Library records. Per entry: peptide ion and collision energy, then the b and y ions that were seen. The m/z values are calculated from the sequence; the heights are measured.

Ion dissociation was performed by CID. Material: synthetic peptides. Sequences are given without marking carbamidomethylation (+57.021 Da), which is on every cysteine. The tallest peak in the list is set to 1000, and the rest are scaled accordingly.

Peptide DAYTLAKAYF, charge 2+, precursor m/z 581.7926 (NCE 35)
BEGIN PEAKS
m/z 166.086 intensité 80 "y1"
m/z 187.071 intensité 20 "b2"
m/z 329.150 intensité 230 "y2"
m/z 350.135 intensité 130 "b3"
m/z 400.187 intensité 50 "y3"
m/z 407.229 intensité 10 "y7²⁺"
m/z 417.721 intensité 20 "b8²⁺"
m/z 451.182 intensité 160 "b4"
m/z 488.761 intensité 280 "y8²⁺"
m/z 499.253 intensité 260 "b9²⁺"
m/z 528.282 intensité 250 "y4"
m/z 564.266 intensité 310 "b5"
m/z 599.319 intensité 640 "y5"
m/z 635.304 intensité 200 "b6"
m/z 712.403 intensité 290 "y6"
m/z 763.398 intensité 90 "b7"
m/z 813.451 intensité 440 "y7"
m/z 834.436 intensité 400 "b8"
m/z 976.514 intensité 110 "y8"
m/z 997.499 intensité 1000 "b9"
END PEAKS

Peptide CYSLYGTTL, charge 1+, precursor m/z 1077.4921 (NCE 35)
BEGIN PEAKS
m/z 324.101 intensité 17 "b2"
m/z 411.133 intensité 34 "b3"
m/z 524.217 intensité 138 "b4"
m/z 554.282 intensité 276 "y5"
m/z 667.366 intensité 259 "y6"
m/z 687.281 intensité 483 "b5"
m/z 744.302 intensité 190 "b6"
m/z 754.398 intensité 328 "y7"
m/z 845.350 intensité 517 "b7"
m/z 946.398 intensité 1000 "b8"
END PEAKS

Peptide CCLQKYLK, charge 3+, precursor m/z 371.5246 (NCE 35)
BEGIN PEAKS
m/z 130.602 intensité 1000 "y2²⁺"
m/z 147.113 intensité 436 "y1"
m/z 212.134 intensité 154 "y3²⁺"
m/z 260.197 intensité 410 "y2"
m/z 276.181 intensité 615 "y4²⁺"
m/z 321.069 intensité 385 "b2"
m/z 340.211 intensité 461 "y5²⁺"
m/z 345.657 intensité 308 "b5²⁺"
m/z 396.753 intensité 846 "y6²⁺"
m/z 423.260 intensité 1000 "y3"
m/z 427.188 intensité 359 "b6²⁺"
m/z 434.153 intensité 564 "b3"
m/z 476.768 intensité 897 "y7²⁺"
m/z 483.730 intensité 539 "b7²⁺"
m/z 551.355 intensité 308 "y4"
m/z 562.211 intensité 308 "b4"
m/z 679.414 intensité 51 "y5"
m/z 690.306 intensité 77 "b5"
m/z 853.370 intensité 77 "b6"
END PEAKS

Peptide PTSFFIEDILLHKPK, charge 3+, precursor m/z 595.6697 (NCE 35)
BEGIN PEAKS
m/z 199.108 intensité 50 "b2"
m/z 244.166 intensité 50 "y2"
m/z 311.705 intensité 10 "y5²⁺"
m/z 368.247 intensité 20 "y6²⁺"
m/z 372.261 intensité 50 "y3"
m/z 424.789 intensité 80 "y7²⁺"
m/z 433.208 intensité 10 "b4"
m/z 482.303 intensité 50 "y8²⁺"
m/z 509.319 intensité 110 "y4"
m/z 546.824 intensité 20 "y9²⁺"
m/z 580.277 intensité 40 "b5"
m/z 603.366 intensité 20 "y10²⁺"
m/z 622.404 intensité 110 "y5"
m/z 676.900 intensité 110 "y11²⁺"
m/z 693.361 intensité 50 "b6"
m/z 707.374 intensité 40 "b12²⁺"
m/z 735.488 intensité 70 "y6"
m/z 750.435 intensité 130 "y12²⁺"
m/z 771.422 intensité 80 "b13²⁺"
m/z 793.951 intensité 1000 "y13²⁺"
m/z 819.948 intensité 10 "b14²⁺"
m/z 822.403 intensité 20 "b7"
m/z 844.475 intensité 530 "y14²⁺"
m/z 848.572 intensité 30 "y7"
m/z 937.430 intensité 100 "b8"
m/z 963.599 intensité 20 "y8"
m/z 1050.514 intensité 40 "b9"
m/z 1163.598 intensité 20 "b10"
END PEAKS

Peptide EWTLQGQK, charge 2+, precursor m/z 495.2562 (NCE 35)
BEGIN PEAKS
m/z 147.113 intensité 103 "y1"
m/z 275.171 intensité 51 "y2"
m/z 316.129 intensité 77 "b2"
m/z 332.193 intensité 1000 "y3"
m/z 337.695 intensité 179 "y6²⁺"
m/z 430.735 intensité 26 "y7²⁺"
m/z 460.251 intensité 923 "y4"
m/z 573.336 intensité 308 "y5"
m/z 658.320 intensité 26 "b5"
m/z 674.383 intensité 487 "y6"
m/z 843.400 intensité 51 "b7"
END PEAKS

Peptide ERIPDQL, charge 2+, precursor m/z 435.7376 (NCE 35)
BEGIN PEAKS
m/z 132.102 intensité 264 "y1"
m/z 260.160 intensité 245 "y2"
m/z 286.151 intensité 151 "b2"
m/z 306.161 intensité 170 "b5²⁺"
m/z 370.190 intensité 1000 "b6²⁺"
m/z 371.216 intensité 283 "y6²⁺"
m/z 375.187 intensité 57 "y3"
m/z 399.235 intensité 642 "b3"
m/z 472.240 intensité 679 "y4"
m/z 496.288 intensité 57 "b4"
m/z 585.324 intensité 189 "y5"
m/z 611.315 intensité 547 "b5"
m/z 739.373 intensité 981 "b6"
END PEAKS

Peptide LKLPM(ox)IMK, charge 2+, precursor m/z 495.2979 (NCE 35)
BEGIN PEAKS
m/z 147.113 intensité 10 "y1"
m/z 242.186 intensité 290 "b2"
m/z 355.270 intensité 200 "b3"
m/z 356.725 intensité 40 "b6²⁺"
m/z 374.708 intensité 20 "y6²⁺"
m/z 391.237 intensité 20 "y3"
m/z 422.245 intensité 10 "b7²⁺"
m/z 438.756 intensité 220 "y7²⁺"
m/z 452.323 intensité 10 "b4"
m/z 538.273 intensité 20 "y4"
m/z 599.359 intensité 10 "b5"
m/z 635.326 intensité 630 "y5"
m/z 712.443 intensité 20 "b6"
m/z 748.410 intensité 1000 "y6"
m/z 843.483 intensité 70 "b7"
m/z 876.505 intensité 10 "y7"
END PEAKS

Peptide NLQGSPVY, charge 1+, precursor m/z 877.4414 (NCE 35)
BEGIN PEAKS
m/z 281.150 intensité 21 "y2"
m/z 356.193 intensité 124 "b3"
m/z 378.202 intensité 763 "y3"
m/z 413.214 intensité 62 "b4"
m/z 465.234 intensité 309 "y4"
m/z 500.246 intensité 1000 "b5"
m/z 522.256 intensité 175 "y5"
m/z 597.299 intensité 62 "b6"
m/z 650.314 intensité 516 "y6"
m/z 696.367 intensité 928 "b7"
m/z 763.398 intensité 103 "y7"
END PEAKS